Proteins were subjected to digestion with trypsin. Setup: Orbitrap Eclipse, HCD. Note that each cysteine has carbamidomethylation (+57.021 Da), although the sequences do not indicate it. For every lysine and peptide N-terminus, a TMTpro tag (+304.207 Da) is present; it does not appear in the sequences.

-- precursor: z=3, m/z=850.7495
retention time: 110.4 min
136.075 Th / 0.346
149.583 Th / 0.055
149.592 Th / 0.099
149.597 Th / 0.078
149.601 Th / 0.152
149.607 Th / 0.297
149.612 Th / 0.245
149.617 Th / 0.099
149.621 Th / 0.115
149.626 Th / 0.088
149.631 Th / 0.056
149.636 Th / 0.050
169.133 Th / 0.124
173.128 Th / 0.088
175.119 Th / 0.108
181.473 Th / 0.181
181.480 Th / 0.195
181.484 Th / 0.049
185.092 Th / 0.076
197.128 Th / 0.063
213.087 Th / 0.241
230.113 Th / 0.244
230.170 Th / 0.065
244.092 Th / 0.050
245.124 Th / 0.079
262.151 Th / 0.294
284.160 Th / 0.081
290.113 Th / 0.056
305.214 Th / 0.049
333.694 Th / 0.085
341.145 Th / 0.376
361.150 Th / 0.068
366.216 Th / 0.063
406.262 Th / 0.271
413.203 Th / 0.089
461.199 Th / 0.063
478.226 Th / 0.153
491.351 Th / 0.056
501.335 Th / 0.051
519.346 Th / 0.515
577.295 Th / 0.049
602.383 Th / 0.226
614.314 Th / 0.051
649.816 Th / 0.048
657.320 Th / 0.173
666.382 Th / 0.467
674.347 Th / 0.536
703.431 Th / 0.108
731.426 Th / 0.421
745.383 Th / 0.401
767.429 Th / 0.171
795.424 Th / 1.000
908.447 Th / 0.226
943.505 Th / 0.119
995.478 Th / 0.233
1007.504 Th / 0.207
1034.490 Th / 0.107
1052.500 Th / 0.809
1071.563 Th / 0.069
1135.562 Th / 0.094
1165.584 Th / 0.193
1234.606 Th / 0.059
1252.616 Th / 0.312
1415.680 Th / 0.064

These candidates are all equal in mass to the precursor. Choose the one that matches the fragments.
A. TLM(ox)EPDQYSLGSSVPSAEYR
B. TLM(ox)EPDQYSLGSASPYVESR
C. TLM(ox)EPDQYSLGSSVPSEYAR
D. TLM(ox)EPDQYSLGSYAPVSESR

Choice D (TLM(ox)EPDQYSLGSYAPVSESR). b and y ions matched: 13 for A, 14 for B, 13 for C and 18 for D.

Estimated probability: 99%
Assigned peaks: imm Y 136.075 | int. PV-CO 169.133 | y1 175.119 | int. PD-CO 185.092 | int. PV 197.128 | int. PD 213.087 | int. DQ 244.092 | y2-NH3 245.124 | y2 262.151 | int. PVS 284.160 | intact tag 305.214 | int. PDQ 341.145 | b1 406.262 | int. PVSE 413.203 | y4-NH3 461.199 | y4 478.226 | a2 491.351 | b2-H2O 501.335 | b2 519.346 | y5 577.295 | b3-CH4SO 602.383 | y6-NH3 657.320 | b3 666.382 | y6 674.347 | b4-CH4SO 731.426 | y7 745.383 | a4 767.429 | b4 795.424 | y8 908.447 | b6-CH4SO 943.505 | y9 995.478 | b6 1007.504 | y10-H2O 1034.490 | y10 1052.500 | b7-CH4SO 1071.563 | b7 1135.562 | y11 1165.584 | y12-H2O 1234.606 | y12 1252.616 | y13 1415.680